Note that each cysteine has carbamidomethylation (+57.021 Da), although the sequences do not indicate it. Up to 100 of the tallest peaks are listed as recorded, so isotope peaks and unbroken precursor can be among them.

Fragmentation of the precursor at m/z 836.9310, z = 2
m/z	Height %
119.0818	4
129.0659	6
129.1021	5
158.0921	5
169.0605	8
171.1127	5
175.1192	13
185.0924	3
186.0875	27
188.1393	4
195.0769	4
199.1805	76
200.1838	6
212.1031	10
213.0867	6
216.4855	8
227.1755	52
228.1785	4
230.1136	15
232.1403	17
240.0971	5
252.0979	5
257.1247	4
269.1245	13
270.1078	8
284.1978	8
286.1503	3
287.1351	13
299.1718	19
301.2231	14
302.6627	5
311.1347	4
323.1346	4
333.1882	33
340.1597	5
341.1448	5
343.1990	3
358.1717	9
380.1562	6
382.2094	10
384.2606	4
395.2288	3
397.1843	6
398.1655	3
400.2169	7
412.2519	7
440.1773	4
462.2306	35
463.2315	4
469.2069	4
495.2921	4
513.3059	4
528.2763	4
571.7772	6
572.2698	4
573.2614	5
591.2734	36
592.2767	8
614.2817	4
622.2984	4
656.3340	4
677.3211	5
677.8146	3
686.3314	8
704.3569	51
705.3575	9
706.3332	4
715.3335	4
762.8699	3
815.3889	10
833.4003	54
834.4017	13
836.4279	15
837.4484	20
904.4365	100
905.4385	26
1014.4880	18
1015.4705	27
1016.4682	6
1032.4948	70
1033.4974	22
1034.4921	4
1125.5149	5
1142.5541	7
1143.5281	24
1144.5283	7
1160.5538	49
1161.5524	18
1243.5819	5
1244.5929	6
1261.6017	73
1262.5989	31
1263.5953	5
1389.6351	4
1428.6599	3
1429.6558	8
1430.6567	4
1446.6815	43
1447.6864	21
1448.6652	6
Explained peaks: y1-NH3 = 158.0921 | LG internal = 171.1127 | y1 = 175.1192 | GQ internal = 186.0875 | a2 = 199.1805 | a2 isotope = 200.1838 | QT-H2O internal = 212.1031 | b2 = 227.1755 | b2 isotope = 228.1785 | QT internal = 230.1136 | y2 = 232.1403 | QQ internal = 257.1247 | GQT-H2O internal = 269.1245 | b3 = 284.1978 | GQT internal = 287.1351 | LGQ internal = 299.1718 | y3 = 333.1882 | QTQ-H2O internal = 340.1597 | QTQ internal = 358.1717 | a4 = 384.2606 | b4-NH3 = 395.2288 | LGQT internal = 400.2169 | b4 = 412.2519 | y4 = 462.2306 | y4 isotope = 463.2315 | b5-H2O = 495.2921 | b5 = 513.3059 | y10-H2O²⁺ = 571.7772 | y10-NH3²⁺ = 572.2698 | y5-H2O = 573.2614 | y5 = 591.2734 | y5 isotope = 592.2767 | y11-H2O²⁺ = 622.2984 | y12-H2O²⁺ = 686.3314 | y6 = 704.3569 | y6 isotope = 705.3575 | y13-NH3²⁺ = 715.3335 | y7-H2O = 815.3889 | y7 = 833.4003 | y7 isotope = 834.4017 | y8 = 904.4365 | y8 isotope = 905.4385 | y9-H2O = 1014.4880 | y9-NH3 = 1015.4705 | y9-NH3 isotope = 1016.4682 | y9 = 1032.4948 | y9 isotope = 1033.4974 | y9 2nd isotope = 1034.4921 | y10-NH3 = 1143.5281 | y10-NH3 isotope = 1144.5283 | y10 = 1160.5538 | y10 isotope = 1161.5524 | y11-H2O = 1243.5819 | y11-H2O isotope = 1244.5929 | y11 = 1261.6017 | y11 isotope = 1262.5989 | y11 2nd isotope = 1263.5953 | y13-H2O = 1428.6599 | y13-NH3 = 1429.6558 | y13-NH3 isotope = 1430.6567 | y13 = 1446.6815 | y13 isotope = 1447.6864
Putative peptide: ILGQTQQAELEETGR
Confidence: 0.99
Modifications: none | Precursor mass error: +2.8 ppm | Matched intensity: 84% | Bond coverage: 13 of 14 | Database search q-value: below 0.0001 | Source protein: ATP synthase subunit alpha (EmuJ_000720500, A0A068Y4E4) | Position in protein: 52-66 | Taxon: Echinococcus multilocularis | Neutral mass: 1671.847 Da | Stretches of unproven order: none

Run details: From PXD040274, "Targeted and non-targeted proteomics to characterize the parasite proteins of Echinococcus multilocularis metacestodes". This one is from Echinococcus multilocularis. Protease used: trypsin. Fragmented by HCD.